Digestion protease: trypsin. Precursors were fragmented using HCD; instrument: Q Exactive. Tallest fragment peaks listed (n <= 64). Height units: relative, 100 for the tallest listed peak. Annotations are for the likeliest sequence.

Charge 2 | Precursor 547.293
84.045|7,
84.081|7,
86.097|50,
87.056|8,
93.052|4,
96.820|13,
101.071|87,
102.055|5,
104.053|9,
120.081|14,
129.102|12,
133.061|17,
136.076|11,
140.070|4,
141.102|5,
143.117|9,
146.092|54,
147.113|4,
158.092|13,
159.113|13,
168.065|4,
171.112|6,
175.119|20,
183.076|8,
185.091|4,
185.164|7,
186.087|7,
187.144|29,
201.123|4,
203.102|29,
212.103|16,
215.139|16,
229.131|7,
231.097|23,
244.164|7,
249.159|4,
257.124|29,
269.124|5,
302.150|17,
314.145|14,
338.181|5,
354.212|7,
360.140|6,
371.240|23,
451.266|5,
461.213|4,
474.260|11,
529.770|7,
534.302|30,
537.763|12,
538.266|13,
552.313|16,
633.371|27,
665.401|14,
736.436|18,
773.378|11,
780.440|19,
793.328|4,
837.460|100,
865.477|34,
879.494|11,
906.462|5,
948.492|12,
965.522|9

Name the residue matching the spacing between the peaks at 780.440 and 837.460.
Here the gap is 57.020, a match for glycine (G) with its residue mass of 57.021.

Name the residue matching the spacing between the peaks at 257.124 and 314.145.
They sit 57.021 apart, and that matches glycine (G) (residue mass 57.021).

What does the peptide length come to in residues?
It has 9 residues.

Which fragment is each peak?
m/z 837.46: y7
m/z 101.07: a1
m/z 534.30: y4
m/z 257.12: b2
m/z 633.37: y5
m/z 371.24: y3
m/z 175.12: y1
m/z 780.44: y6
m/z 120.08: immonium F
m/z 314.15: b3
m/z 158.09: y1-NH3
m/z 948.49: y8-NH3
m/z 136.08: immonium Y
m/z 965.52: y8
m/z 186.09: internal QG
m/z 354.21: y3-NH3
m/z 84.05: immonium Q-NH3
m/z 229.13: a2
m/z 461.21: b4

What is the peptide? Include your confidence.
[+57.0215]-AQGFVYPVR
Reliability: very likely, 90%

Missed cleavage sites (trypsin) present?
No.

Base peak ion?
Peak m/z 837.460 -> y7: the last 7 residues (GFVYPVR), charge 1+.